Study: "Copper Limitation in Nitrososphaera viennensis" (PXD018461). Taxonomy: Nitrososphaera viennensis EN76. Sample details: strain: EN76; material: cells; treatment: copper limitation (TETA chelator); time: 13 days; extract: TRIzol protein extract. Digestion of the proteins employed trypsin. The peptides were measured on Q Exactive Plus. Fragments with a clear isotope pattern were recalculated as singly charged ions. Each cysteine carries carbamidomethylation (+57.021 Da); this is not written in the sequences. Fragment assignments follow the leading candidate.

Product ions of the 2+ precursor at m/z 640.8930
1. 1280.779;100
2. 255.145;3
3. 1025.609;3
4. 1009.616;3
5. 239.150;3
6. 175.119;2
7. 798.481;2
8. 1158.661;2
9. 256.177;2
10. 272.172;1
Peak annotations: 175.119 (y1), 239.150 (b2-NH3), 255.145 (y2-NH3), 256.177 (b2), 272.172 (y2), 798.481 (y8), 1009.616 (b10), 1025.609 (y10), 1280.779 (p)
Candidate: VRNIGVSVIAPR
Assignment confidence: highly likely
Lower-ranked matches: n/a
Elemental formula: C56H101N19O15
Precursor error: -0.8 ppm
Share of listed intensity explained: 99%
Bonds covered: 4 of 11
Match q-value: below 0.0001